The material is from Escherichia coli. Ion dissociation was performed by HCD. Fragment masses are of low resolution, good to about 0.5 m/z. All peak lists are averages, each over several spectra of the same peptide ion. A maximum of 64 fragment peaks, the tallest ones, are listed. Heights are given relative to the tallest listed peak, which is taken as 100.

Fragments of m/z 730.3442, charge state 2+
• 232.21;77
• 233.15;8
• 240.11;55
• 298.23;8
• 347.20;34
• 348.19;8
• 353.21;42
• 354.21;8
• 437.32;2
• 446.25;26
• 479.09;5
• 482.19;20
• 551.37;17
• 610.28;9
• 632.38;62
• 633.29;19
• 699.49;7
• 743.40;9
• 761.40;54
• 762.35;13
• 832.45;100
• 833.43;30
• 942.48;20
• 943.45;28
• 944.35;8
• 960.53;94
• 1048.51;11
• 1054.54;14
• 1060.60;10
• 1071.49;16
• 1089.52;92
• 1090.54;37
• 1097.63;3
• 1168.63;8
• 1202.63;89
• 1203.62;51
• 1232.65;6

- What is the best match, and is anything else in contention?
  EQLEQAEWVDGR
Reliability: 99%

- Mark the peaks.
  y2 (232.21), b2-H2O (240.11), y3 (347.20), b3-H2O (353.21), y4 (446.25), b4-H2O (482.19), b5-H2O (610.28), y5 (632.38), y5 isotope (633.29), b6 (699.49), y6-H2O (743.40), y6 (761.40), y6 isotope (762.35), y7 (832.45), y7 isotope (833.43), y8-H2O (942.48), y8-NH3 (943.45), y8-NH3 isotope (944.35), y8 (960.53), y9-H2O (1071.49), y9 (1089.52), y9 isotope (1090.54), y10 (1202.63), y10 isotope (1203.62)

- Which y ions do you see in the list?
  y2, y3, y4, y5, y6, y7, y8, y9 and y10.

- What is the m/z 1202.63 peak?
  mz=1202.63; ion=y10; description=the last 10 residues (LEQAEWVDGR), charge 1+